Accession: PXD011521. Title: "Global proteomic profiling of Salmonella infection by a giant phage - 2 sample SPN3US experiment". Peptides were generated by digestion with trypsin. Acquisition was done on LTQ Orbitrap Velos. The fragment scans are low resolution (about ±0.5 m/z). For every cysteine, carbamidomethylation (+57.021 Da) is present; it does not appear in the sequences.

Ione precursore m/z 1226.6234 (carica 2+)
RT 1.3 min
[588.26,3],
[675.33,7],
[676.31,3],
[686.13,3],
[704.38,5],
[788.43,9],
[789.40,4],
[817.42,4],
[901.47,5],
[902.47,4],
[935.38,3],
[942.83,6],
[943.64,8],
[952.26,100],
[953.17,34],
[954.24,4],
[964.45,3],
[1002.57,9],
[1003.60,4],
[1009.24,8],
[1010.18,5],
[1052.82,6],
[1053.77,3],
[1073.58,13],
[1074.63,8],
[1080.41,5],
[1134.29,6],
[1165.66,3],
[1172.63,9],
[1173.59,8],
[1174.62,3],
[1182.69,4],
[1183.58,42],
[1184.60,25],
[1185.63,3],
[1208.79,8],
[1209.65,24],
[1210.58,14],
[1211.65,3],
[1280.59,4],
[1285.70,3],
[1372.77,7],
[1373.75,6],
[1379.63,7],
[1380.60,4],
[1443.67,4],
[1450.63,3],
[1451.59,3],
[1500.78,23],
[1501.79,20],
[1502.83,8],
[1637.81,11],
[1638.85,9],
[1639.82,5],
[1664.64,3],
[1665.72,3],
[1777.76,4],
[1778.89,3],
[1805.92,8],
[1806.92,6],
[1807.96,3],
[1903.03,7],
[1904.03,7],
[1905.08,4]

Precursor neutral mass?
Taking the proton mass 1.00728 off the m/z and then multiplying by 2 gives 2451.232 Da.

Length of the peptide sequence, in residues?
The peptide is 24 residues long.

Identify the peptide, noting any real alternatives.
ANYSNPPAHGASIVATILSNDALR (very strong, 99%)

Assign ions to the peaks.
588.26 = y(5), 675.33 = y(6), 676.31 = y(6) iso1, 788.43 = y(7), 789.40 = y(7) iso1, 901.47 = y(8), 902.47 = y(8) iso1, 935.38 = b(9)-NH3, 952.26 = b(9) or y(19)(2+), 1002.57 = y(9), 1003.60 = y(9) iso1, 1009.24 = y(20)(2+) or b(10), 1073.58 = y(10), 1074.63 = y(10) iso1, 1080.41 = b(11), 1172.63 = y(11), 1173.59 = y(11) iso1, 1280.59 = b(13), 1285.70 = y(12), 1372.77 = y(13), 1373.75 = y(13) iso1, 1379.63 = b(14), 1380.60 = b(14) iso1, 1450.63 = b(15), 1451.59 = b(15) iso1, 1500.78 = y(15), 1501.79 = y(15) iso1, 1637.81 = y(16), 1638.85 = y(16) iso1, 1777.76 = b(18), 1778.89 = b(18) iso1, 1805.92 = y(18), 1806.92 = y(18) iso1, 1903.03 = y(19), 1904.03 = y(19) iso1